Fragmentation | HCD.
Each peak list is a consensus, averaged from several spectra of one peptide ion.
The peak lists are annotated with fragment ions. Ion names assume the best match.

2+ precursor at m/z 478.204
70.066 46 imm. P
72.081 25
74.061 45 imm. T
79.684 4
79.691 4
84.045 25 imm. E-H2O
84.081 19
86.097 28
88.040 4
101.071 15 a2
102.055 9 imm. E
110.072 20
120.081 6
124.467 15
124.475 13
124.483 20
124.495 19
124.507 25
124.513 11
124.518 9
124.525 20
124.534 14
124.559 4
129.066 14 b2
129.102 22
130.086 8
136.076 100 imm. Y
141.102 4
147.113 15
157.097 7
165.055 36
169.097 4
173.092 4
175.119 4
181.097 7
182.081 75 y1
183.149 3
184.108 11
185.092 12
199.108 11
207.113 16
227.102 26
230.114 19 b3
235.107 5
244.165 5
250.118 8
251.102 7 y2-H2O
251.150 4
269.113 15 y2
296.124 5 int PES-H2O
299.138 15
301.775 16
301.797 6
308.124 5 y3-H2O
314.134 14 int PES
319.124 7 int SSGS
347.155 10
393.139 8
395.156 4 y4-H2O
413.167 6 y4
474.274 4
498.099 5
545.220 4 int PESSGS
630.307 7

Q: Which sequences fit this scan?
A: GATPESSGSY - 99%

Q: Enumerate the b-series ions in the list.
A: b2 and b3.

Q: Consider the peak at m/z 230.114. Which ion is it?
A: m/z 230.114 represents b3, namely the first 3 residues (GAT), charge 1+.